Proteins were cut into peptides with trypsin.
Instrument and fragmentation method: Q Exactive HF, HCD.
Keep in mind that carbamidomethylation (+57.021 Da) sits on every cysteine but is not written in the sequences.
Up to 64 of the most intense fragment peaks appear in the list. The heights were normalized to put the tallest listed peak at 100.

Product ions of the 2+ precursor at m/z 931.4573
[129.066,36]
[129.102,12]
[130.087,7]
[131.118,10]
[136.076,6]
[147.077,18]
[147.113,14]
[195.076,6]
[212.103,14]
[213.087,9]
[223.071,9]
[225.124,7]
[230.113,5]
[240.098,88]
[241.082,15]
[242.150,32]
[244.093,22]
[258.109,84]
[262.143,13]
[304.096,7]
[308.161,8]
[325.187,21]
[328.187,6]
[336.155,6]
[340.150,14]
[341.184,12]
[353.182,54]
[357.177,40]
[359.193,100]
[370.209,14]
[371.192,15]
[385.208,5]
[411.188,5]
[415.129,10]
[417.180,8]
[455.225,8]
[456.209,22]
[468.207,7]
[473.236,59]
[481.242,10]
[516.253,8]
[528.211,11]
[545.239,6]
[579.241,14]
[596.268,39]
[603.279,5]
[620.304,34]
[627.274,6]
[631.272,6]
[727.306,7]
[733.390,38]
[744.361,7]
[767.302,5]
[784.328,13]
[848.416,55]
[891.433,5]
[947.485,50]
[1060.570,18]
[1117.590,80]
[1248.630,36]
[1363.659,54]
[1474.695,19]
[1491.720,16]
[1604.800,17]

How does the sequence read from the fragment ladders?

Precursor record: m/z 931.4573 | charge 2+ | neutral mass 1860.900 Da.

The y ions, taken from the C-terminus, build up from water plus a proton (19.018):
y1 147.113: +128.095 = K
y2 262.143: +115.030 = D
y3 359.193: +97.050 = P
y4 473.236: +114.043 = N
y5 620.304: +147.068 = F
y6 733.390: +113.086 = L/I
y7 848.416: +115.026 = D
y8 947.485: +99.069 = V
y9 1060.570: +113.085 = L/I
y10 1117.590: +57.020 = G
y11 1248.630: +131.040 = M
y12 1363.659: +115.029 = D
y13 1491.720: +128.061 = Q
y14 1604.800: +113.080 = L/I
Remaining mass between the last y ion and MH+: 257.11 = tentatively A + W, or E + Q, order unknown

Take a proton (1.007) as the start and read the b series from the N-terminus:
b2 258.109: +257.102 = tentatively A + W, or C(+57.02) + P, or E + Q, order unknown
b3 371.192: +113.083 = L/I

Sequence with mass gaps: <257.102>LQDMGLVDLFNPDK. L stands for leucine or isoleucine, which have the same mass.

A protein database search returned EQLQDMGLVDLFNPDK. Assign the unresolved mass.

257.102 = EQ (calculated 257.101)
Whole peptide: calculated 1860.893 Da, measured 1860.900.

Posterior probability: 99%
Identified fragments: y1 (147.113), y2 (262.143), y3 (359.193), y4 (473.236), y5 (620.304), y6 (733.390), y7 (848.416), y8 (947.485), y9 (1060.570), y10 (1117.590), y11 (1248.630), y12 (1363.659), y13 (1491.720), y14 (1604.800), b2 (258.109), b3 (371.192), y1-H2O (129.102), y1-NH3 (130.087), y3-H2O (341.184), y4-H2O (455.225), y4-NH3 (456.209), y5-NH3 (603.279), y13-NH3 (1474.695), b2-H2O (240.098), b2-NH3 (241.082), b3-H2O (353.182), b4-H2O (481.242), b5-H2O (596.268), b6-H2O (727.306), b7-H2O (784.328), a2 (230.113), int(NP) (212.103), int(PD) (213.087), int(QL) (242.150), int(QD) (244.093), int(DMG) (304.096), int(LVD) (328.187), int(LQD) (357.177), int(QLQ) (370.209), int(GLVD) (385.208), int(DMGL) (417.180)